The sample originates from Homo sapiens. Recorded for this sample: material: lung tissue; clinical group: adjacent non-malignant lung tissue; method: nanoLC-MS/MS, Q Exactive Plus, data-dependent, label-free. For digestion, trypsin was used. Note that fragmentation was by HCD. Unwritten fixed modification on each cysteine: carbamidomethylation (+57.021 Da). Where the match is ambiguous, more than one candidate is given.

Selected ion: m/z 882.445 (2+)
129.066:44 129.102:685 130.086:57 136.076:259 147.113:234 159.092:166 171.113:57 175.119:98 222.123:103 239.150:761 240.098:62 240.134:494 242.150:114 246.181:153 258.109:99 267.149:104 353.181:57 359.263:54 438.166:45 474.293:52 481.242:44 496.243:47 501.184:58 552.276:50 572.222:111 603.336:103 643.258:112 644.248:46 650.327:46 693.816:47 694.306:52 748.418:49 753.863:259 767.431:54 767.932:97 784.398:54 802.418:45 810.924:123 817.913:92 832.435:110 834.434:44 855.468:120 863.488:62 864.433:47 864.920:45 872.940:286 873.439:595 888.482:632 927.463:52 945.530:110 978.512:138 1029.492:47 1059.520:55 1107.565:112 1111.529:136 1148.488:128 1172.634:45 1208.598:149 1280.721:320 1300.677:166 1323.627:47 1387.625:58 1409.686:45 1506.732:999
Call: QKPSNTEDFIEDIVK via the M+1 peak - highly likely, 90%
Modified residues: none; Formula: C77H123N19O28; Theoretical neutral mass: 1761.8785 Da; Intensity explained: 57%; Source protein: ATP-dependent DNA helicase Q1 (RECQL, P46063); Residues: 292-306; Observed mass: 1762.875 Da (M+1 peak); Residues the ladder does not order: S4-N5, F9-I10
Labelled peaks: 1506.732 -> y13 | 239.150 -> b2-H2O | 129.102 -> y1-H2O | 873.439 -> precursor-NH3++ | 240.134 -> b2-NH3 | 872.940 -> precursor-H2O++ | 753.863 -> y13++ | 147.113 -> y1 | 246.181 -> y2 | 1208.598 -> y10 | 978.512 -> y8 | 1107.565 -> y9 | 603.336 -> y5 | 817.913 -> y14++ | 863.488 -> y7 | 130.086 -> y1-NH3 | 359.263 -> y3 | 474.293 -> y4 | 694.306 -> b12-NH3++ | 693.816 -> b12-H2O++ | 644.248 -> PSNTED internal | 1409.686 -> y12 | 481.242 -> y8-NH3++